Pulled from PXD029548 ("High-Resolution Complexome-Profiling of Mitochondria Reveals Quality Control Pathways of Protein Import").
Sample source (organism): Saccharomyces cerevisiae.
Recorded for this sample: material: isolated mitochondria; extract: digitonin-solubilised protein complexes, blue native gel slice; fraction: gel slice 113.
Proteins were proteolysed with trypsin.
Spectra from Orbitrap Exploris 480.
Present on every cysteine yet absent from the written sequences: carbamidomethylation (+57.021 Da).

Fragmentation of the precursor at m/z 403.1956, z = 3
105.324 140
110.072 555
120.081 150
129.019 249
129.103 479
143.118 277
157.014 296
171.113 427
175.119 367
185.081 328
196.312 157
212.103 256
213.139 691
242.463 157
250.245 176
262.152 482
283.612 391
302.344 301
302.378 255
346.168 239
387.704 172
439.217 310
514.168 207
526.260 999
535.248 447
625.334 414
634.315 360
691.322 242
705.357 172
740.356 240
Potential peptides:
#1 KSDHDVSYTR - firm
PTMs: none | Elemental formula: C50H78N16O19 | Mass error: +1.7 ppm | Intensity explained: 33% | Source protein: GTPase MTG2, mitochondrial (MTG2, P38860) | Organism: Saccharomyces cerevisiae | Residues whose order the peaks leave open: K1-D3, S7-T9
What each peak is:
105.324 140 unknown
110.072 555 imm H
120.081 150 unknown
129.019 249 unknown
129.103 479 unknown
143.118 277 unknown
157.014 296 unknown
171.113 427 unknown
175.119 367 y1
185.081 328 unknown
196.312 157 unknown
212.103 256 unknown
213.139 691 unknown
242.463 157 unknown
250.245 176 unknown
262.152 482 unknown
283.612 391 b5-NH3++
302.344 301 unknown
302.378 255 unknown
346.168 239 unknown
387.704 172 unknown
439.217 310 y7++
514.168 207 unknown
526.260 999 y4
535.248 447 unknown
625.334 414 y5
634.315 360 unknown
691.322 242 unknown
705.357 172 unknown
740.356 240 y6